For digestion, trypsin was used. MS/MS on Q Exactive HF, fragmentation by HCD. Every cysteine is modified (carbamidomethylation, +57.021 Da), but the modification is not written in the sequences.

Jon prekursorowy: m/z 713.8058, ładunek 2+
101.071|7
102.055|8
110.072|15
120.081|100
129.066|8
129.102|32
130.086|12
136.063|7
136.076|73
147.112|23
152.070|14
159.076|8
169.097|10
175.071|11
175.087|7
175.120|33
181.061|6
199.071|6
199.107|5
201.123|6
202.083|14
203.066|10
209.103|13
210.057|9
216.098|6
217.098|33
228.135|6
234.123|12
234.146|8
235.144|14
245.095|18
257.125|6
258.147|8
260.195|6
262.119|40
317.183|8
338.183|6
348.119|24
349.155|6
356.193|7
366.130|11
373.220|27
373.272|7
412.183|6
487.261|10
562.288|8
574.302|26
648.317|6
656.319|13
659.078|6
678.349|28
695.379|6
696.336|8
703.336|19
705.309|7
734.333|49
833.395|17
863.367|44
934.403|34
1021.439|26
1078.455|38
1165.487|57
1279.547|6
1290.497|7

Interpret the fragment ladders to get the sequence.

The neutral mass is 1425.597 Da for the 2+ precursor at m/z 713.8058.

y series, read from the C-terminus, beginning at water plus a proton (19.018):
y1 175.120: +156.102 = R
y3 373.220: +198.100 = a gap that fits P + T (order open)
y4 487.261: +114.041 = N
y5 574.302: +87.041 = S
y6 703.336: +129.034 = E
y7 863.367: +160.031 = C(+57.02)
y8 934.403: +71.036 = A
y9 1021.439: +87.036 = S
y10 1078.455: +57.016 = G
y11 1165.487: +87.032 = S
y12 1279.547: +114.060 = N
MH+ minus the last y ion: 147.06 = F

Starting from a proton (1.007), the b series reads from the N-terminus:
b2 262.119: +261.112 = a gap that fits F + N (order open)
b3 349.155: +87.036 = S

Result: FNSGSACESN[198.100 Da]R, incomplete where a mass is shown.

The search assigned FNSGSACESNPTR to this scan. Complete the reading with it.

PT weighs 198.100, for the gap of 198.100.
The whole peptide comes to 1425.594 Da, against 1425.597 measured.

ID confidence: near certain, 99%
Matched peaks:
m/z 175.120: y1
m/z 373.220: y3
m/z 487.261: y4
m/z 574.302: y5
m/z 703.336: y6
m/z 863.367: y7
m/z 934.403: y8
m/z 1021.439: y9
m/z 1078.455: y10
m/z 1165.487: y11
m/z 1279.547: y12
m/z 262.119: b2
m/z 349.155: b3
m/z 356.193: y3-NH3
m/z 245.095: b2-NH3
m/z 234.123: a2
m/z 159.076: int(SA)
m/z 199.107: int(PT)
m/z 202.083: int(NS)
m/z 216.098: int(GSA)
m/z 102.055: E immonium
m/z 120.081: F immonium